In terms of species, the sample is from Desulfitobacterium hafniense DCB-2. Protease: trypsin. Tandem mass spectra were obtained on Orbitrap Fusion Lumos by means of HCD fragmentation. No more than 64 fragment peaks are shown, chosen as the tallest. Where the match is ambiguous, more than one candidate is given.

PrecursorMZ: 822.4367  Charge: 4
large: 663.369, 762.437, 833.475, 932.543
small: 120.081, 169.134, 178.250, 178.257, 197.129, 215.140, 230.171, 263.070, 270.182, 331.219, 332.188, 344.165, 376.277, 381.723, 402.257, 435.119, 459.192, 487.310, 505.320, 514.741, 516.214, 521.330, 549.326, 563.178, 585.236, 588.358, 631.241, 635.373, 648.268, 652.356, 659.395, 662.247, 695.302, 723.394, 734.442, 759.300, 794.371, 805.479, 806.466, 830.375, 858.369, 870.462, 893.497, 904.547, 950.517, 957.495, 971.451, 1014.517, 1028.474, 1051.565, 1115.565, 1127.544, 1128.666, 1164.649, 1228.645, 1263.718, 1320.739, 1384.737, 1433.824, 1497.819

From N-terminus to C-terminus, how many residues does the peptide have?
Residue count: 27.

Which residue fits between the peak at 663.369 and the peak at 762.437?
The interval measures 99.068 and matches valine (V), residue mass 99.068.

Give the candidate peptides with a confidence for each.
[TMT6plex]-TAFNVAVPVM[Oxidation]DGDQVLGVLTGSFAM[Oxidation]EK[TMT6plex]
Confidence: very strong, 99%

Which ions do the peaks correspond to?
663.369: b4 | 833.475: b6 | 762.437: b5 | 932.543: b7 | 659.395: y4-CH4SO | 549.326: b3 | 376.277: y1 | 505.320: y2 | 588.358: y3-CH4SO | 950.517: y7-CH4SO | 1051.565: y8-CH4SO | 402.257: b2 | 734.442: a5 | 723.394: y4 | 230.171: cleaved tag | 344.165: int(PVM[Oxidation]) | 652.356: y3 | 1164.649: y9-CH4SO | 120.081: imm. F | 631.241: int(PVM[Oxidation]DGD) | 197.129: int(VP) | 1014.517: y7 | 1115.565: y8 | 169.134: int(VP-CO) | 1320.739: y11-CH4SO | 806.466: y5-CH4SO | 459.192: int(PVM[Oxidation]D) | 805.479: a6 | 1228.645: y9 | 635.373: a4 | 893.497: y6-CH4SO | 904.547: a7 | 1384.737: y11 | 1433.824: y12-CH4SO | 435.119: int(M[Oxidation]DGD) | 870.462: y5 | 331.219: b1 | 957.495: y6 | 521.330: a3 | 263.070: int(M[Oxidation]D) | 516.214: int(PVM[Oxidation]DG) | 487.310: y2-H2O | 215.140: int(LT) | 1497.819: y12 | 270.182: int(VAV) | 1128.666: b9 | 1263.718: y10-CH4SO

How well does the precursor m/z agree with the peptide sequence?
The calculated m/z comes out at 822.4330, for an error of +4.4 ppm.